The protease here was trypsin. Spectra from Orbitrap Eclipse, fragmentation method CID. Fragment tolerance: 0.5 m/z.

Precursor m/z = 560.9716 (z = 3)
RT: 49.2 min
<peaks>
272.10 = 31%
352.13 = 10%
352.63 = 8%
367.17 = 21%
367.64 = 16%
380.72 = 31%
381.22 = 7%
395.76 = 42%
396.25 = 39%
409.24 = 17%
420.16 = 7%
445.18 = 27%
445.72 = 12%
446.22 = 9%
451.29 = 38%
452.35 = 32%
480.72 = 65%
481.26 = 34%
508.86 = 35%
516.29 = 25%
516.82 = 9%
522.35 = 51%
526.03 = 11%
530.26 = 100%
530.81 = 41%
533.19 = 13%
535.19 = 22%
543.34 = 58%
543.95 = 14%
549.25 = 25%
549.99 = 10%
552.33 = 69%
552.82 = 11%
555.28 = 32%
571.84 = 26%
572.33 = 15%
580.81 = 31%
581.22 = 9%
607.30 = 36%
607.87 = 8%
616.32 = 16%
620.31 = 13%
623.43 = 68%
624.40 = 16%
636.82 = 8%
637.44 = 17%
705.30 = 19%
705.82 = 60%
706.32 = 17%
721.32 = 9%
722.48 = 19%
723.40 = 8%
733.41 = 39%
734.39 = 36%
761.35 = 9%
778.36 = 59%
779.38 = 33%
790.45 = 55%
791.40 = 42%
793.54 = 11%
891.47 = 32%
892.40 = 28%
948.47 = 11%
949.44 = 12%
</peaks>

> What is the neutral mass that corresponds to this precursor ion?
The m/z less the proton mass (1.00728), all multiplied by 3, is 1679.893 Da.

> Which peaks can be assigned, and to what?
480.72 → y9++
705.82 → b11++
778.36 → b5+
790.45 → y7+
522.35 → y4+
395.76 → y7++
733.41 → y6+
779.38 → b5+ isotope
891.47 → b6+
555.28 → prec-H2O+++
272.10 → y2+
549.25 → b2+
367.17 → y6++
409.24 → y3+
620.31 → b3+
948.47 → b7+
721.32 → b4+
636.82 → b10++
420.16 → b1+

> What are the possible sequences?
(+304.21)-DEATGIGPNIHPR [0.99]

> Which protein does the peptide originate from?
5-carboxymethyl-2-hydroxymuconate semialdehyde dehydrogenase (KY5_2590c, A0A291Q7U1), residues 336 to 348.

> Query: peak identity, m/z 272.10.
The annotation at m/z 272.10 is y2+, which stands for the last 2 residues (PR), charge 1+.